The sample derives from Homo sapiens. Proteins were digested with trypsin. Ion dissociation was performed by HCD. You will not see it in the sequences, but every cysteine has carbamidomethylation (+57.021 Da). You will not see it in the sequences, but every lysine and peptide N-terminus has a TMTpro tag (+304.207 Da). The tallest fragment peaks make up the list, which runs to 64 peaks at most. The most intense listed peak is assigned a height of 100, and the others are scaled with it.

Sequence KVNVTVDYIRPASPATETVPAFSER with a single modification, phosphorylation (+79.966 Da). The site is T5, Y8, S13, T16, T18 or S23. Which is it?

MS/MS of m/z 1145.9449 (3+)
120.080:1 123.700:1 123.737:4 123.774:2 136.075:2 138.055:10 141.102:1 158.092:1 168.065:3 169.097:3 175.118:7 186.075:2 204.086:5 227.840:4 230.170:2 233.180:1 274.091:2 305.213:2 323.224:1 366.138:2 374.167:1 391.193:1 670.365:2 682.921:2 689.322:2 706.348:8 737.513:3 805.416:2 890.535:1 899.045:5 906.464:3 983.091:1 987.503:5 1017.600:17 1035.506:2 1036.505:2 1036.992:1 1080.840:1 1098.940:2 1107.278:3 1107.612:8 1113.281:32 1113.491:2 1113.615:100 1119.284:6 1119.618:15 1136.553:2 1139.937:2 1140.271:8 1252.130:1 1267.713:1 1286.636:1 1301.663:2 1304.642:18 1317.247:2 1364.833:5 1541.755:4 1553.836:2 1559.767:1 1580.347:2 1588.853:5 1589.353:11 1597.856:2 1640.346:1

With the modification on S13 there is a fit to y10+ at 1136.553 and y12+ at 1304.642; with it on T16 there is not. Judged by b10++ at 899.045 and b12++ at 983.091, the fit is to S13 and not to Y8. Take y8+ at 906.464, y10+ at 1136.553 and y12+ at 1304.642: this evidence fits S13 and not T18. The modified site is S13, giving KVNVTVDYIRPAS[Phospho]PATETVPAFSER.

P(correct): 0.99
Interpreted peaks:
120.080 F immonium
136.075 Y immonium
158.092 y1-NH3+
175.118 y1+
305.213 whole tag
374.167 y3-NH3+
391.193 y3+
682.921 b7++
689.322 y6-NH3+
706.348 y6+
737.513 b1+
805.416 y7+
890.535 b10-NH3++
899.045 b10++
906.464 y8+
983.091 b12++
987.503 y18-H3PO4++
1017.600 b13-H3PO4++
1035.506 y9+
1036.505 y9+ isotope
1113.281 parent-H3PO4+++
1113.615 parent-H3PO4+++ isotope
1136.553 y10+
1139.937 parent-H2O+++
1140.271 parent-NH3+++
1286.636 y12-H2O+
1304.642 y12+
1364.833 b7+
1541.755 y15-H3PO4+